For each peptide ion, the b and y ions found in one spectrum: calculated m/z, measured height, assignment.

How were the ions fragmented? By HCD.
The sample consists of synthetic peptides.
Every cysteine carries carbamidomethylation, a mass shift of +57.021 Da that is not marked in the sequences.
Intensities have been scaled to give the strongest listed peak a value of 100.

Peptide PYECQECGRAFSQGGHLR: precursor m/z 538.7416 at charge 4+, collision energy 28
175.119 15 y1
213.135 18 y3 2+
241.645 14 y4 2+
261.123 63 b2
270.156 39 y5 2+
288.203 21 y2
334.185 9 y6 2+
377.701 11 y7 2+
390.166 32 b3
425.262 25 y3
449.223 19 y12 3+
451.236 5 y8 2+
482.283 31 y4
492.237 10 y13 3+
550.197 13 b4
588.267 84 y15 3+
590.729 10 b9 2+
593.315 47 y11 2+
622.255 8 b16 3+
626.248 30 b10 2+
631.281 46 y16 3+
659.949 4 b17 3+
667.363 19 y6
673.331 100 y12 2+
678.255 17 b5
685.635 78 y17 3+
699.782 30 b11 2+
737.852 99 y13 2+
743.298 38 b12 2+
754.395 30 y7
801.881 67 y14 2+
807.327 18 b13 2+
881.897 71 y15 2+
901.464 5 y8
946.418 25 y16 2+

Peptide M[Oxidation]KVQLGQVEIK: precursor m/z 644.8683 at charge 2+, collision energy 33
147.113 60 y1
260.197 70 y2
276.138 100 b2
337.189 3 b6 2+
375.206 85 b3
389.239 24 y3
401.218 8 b7 2+
450.752 7 b8 2+
488.308 23 y4
503.265 14 b4
507.303 2 y9 2+
515.273 9 b9 2+
571.351 14 y10 2+
616.349 22 b5
616.366 22 y5
673.388 83 y6
786.472 62 y7
801.429 17 b7
900.497 8 b8
914.531 73 y8
1013.599 98 y9
1029.540 19 b9
1141.694 7 y10

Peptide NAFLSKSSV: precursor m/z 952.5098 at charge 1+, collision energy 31
186.087 26 b2
333.156 100 b3
420.245 29 y4
446.240 19 b4
507.277 29 y5
533.272 10 b5
620.361 11 y6
748.399 29 b7
835.431 7 b8

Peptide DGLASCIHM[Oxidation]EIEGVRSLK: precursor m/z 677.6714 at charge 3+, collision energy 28
147.113 6 y1
173.056 6 b2
286.140 30 b3
330.214 1 y6 2+
357.177 6 b4
444.209 1 b5
451.277 2 y8 2+
503.330 3 y4
565.734 2 b10 2+
589.316 4 y10 2+
657.845 12 y11 2+
659.420 6 y6
714.387 8 y12 2+
788.462 10 y7
794.403 19 y13 2+
837.919 66 y14 2+
873.437 100 y15 2+
929.979 6 y16 2+
942.951 2 b17 2+
1030.589 3 y9
1177.625 3 y10

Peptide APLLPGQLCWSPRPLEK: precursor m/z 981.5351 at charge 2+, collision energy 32
147.113 2 y1
169.097 24 b2
282.181 100 b3
395.265 48 b4
486.292 6 y4
677.398 3 b7
735.880 2 y12 2+
739.446 15 y6
784.406 98 y13 2+
790.482 3 b8
826.478 16 y7
840.948 24 y14 2+
946.017 9 y16 2+
1012.557 13 y8
1172.588 16 y9
1285.672 12 y10
1470.752 6 y12
1476.778 4 b13
1567.805 76 y13
1680.889 2 y14

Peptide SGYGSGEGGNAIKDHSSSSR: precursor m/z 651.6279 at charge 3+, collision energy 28
145.061 4 b2
308.124 12 b3
330.657 2 y6 2+
365.146 6 b4
436.215 2 y4
452.178 3 b5
508.760 1 y9 2+
523.247 3 y5
629.810 5 y12 2+
638.242 2 b7
658.321 28 y13 2+
660.306 4 y6
715.818 2 b15 2+
722.842 12 y14 2+
751.353 47 y15 2+
759.334 2 b16 2+
775.333 3 y7
794.869 41 y16 2+
823.380 100 y17 2+
903.428 2 y8
904.912 11 y18 2+
933.422 2 y19 2+
1016.512 1 y9

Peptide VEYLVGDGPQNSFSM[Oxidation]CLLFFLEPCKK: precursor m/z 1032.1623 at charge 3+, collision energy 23
147.113 5 y1
229.118 57 b2
392.182 100 b3
461.247 3 y7 2+
505.266 93 b4
532.291 29 y4
534.781 8 y8 2+
591.323 3 y9 2+
604.334 47 b5
661.334 19 y5
661.356 19 b6
774.418 7 y6
776.383 12 b7
833.404 7 b8
844.914 5 y13 2+
918.448 4 y14 2+
921.486 13 y7
1018.986 4 y16 2+
1068.555 9 y8
1131.541 15 y18 2+
1160.052 30 y19 2+
1181.639 5 y9
1246.076 71 y21 2+
1295.611 23 y22 2+
1352.153 5 y23 2+

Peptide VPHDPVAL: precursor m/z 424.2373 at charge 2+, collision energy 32
132.102 100 y1
197.128 10 b2
203.139 47 y2
225.111 5 b4 2+
273.637 3 b5 2+
334.187 12 b3
449.214 70 b4
546.267 38 b5
645.336 29 b6
716.373 14 b7

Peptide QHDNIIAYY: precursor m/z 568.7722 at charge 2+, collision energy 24
182.081 45 y1
266.125 1 b2
304.643 1 b5 2+
345.145 66 y2
361.185 10 b6 2+
381.152 1 b3
396.704 28 b7 2+
416.182 10 y3
478.235 9 b8 2+
495.195 2 b4
529.266 3 y4
608.279 17 b5
721.363 33 b6
792.400 100 b7
955.463 37 b8

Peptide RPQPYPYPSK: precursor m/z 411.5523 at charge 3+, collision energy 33
147.113 12 y1
166.102 1 y3 2+
191.614 10 b3 2+
234.145 13 y2
240.140 8 b4 2+
254.161 40 b2
296.160 3 y5 2+
321.672 1 b5 2+
331.198 79 y3
382.220 100 b3
479.272 3 b4
494.261 9 y4
500.256 2 b8 2+
591.314 24 y5
642.336 7 b5
754.377 1 y6
851.430 1 y7

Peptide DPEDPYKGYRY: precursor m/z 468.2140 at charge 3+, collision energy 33
182.081 33 y1
213.087 13 b2
338.182 16 y2
342.130 44 b3
343.685 12 y5 2+
425.216 15 y6 2+
457.157 9 b4
473.743 92 y7 2+
501.246 7 y3
531.256 11 y8 2+
558.267 100 y4
595.777 13 y9 2+
644.304 11 y10 2+
686.362 63 y5
849.425 26 y6
946.478 21 y7

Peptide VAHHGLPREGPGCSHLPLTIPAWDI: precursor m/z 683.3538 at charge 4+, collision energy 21
132.102 22 y1
247.129 51 y2
308.172 3 b3
433.208 9 y3
569.283 4 b16 3+
601.298 55 y5
615.336 6 b6
639.328 13 b18 3+
673.011 35 b19 3+
673.675 17 y18 3+
710.706 73 b20 3+
743.057 10 b21 3+
766.736 90 b22 3+
828.762 20 b23 3+
838.927 4 y15 2+
853.421 19 b16 2+
867.104 49 b24 3+
867.438 100 y16 2+
901.947 6 b17 2+
1010.009 4 y18 2+
1065.555 23 b20 2+
1149.600 7 b22 2+

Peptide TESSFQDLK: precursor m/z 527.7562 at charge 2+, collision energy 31
147.113 19 y1
231.098 54 b2
260.197 16 y2
318.130 4 b3
325.679 2 y5 2+
369.195 1 y6 2+
375.224 8 y3
503.282 7 y4
650.351 13 y5
737.383 17 y6
824.415 100 y7
953.457 7 y8

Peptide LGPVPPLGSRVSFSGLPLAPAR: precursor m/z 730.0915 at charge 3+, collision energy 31
171.113 3 b2
175.119 10 y1
268.166 7 b3
312.695 49 y6 2+
343.209 11 y3
367.234 6 b4
369.237 1 y7 2+
414.246 12 y4
487.793 3 b10 2+
527.330 9 y5
537.327 1 b11 2+
580.843 2 b12 2+
624.383 100 y6
654.377 3 b13 2+
685.899 2 y13 2+
697.893 4 b14 2+
726.404 12 b15 2+
737.467 3 y7
782.946 12 b16 2+
794.488 8 y8
881.520 10 y9
923.533 2 b19 2+
1007.578 2 b21 2+
1028.589 5 y10
1038.092 5 y21 2+
1115.621 4 y11
1160.679 2 b12
1214.689 2 y12
1451.801 2 b15
1564.885 5 b16